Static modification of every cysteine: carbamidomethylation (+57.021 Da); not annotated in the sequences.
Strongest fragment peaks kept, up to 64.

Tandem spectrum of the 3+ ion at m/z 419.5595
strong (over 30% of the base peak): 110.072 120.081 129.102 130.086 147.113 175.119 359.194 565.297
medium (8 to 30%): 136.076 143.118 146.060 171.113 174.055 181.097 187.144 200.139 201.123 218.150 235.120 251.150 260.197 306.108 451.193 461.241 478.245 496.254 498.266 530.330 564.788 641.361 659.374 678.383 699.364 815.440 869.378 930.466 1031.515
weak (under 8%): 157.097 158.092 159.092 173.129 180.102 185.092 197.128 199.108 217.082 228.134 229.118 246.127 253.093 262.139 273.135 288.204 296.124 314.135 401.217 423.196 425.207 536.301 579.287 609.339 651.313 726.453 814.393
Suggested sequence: KPTDHLSW(diox)LK - strong
Precursor mass error: +0.5 ppm | Explained intensity: 48% | Bonds covered: 8 of 9 | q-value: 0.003 | Measured neutral mass: 1255.657 Da
Peak annotations: 147.113 [y(1)]; 260.197 [y(2)]; 565.297 [y(4)]; 678.383 [y(5)]; 815.440 [y(6)]; 930.466 [y(7)]; 1031.515 [y(8)]; 564.788 [y(9)^2]; 579.287 [b(5)]; 129.102 [y(1)-H2O]; 130.086 [y(1)-NH3]; 461.241 [y(3)-NH3]; 425.207 [b(4)-NH3]; 296.124 [int PTD-H2O]; 314.135 [int PTD]; 451.193 [int PTDH]; 651.313 [int PTDHLS]; 110.072 [imm H]; 159.092 [imm W]

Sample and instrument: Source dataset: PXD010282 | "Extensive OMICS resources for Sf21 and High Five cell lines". Organisms in this study: Spodoptera frugiperda and Trichoplusia ni. Conditions of this sample: strain: Sf21; material: cells; extract: tryptic peptides, high pH reversed-phase prefractionated; method: MaxQuant Andromeda peak list, HCD FTMS. Digested with trypsin. Multiply charged fragments may be listed at their singly charged m/z, since the data were charge-deconvoluted.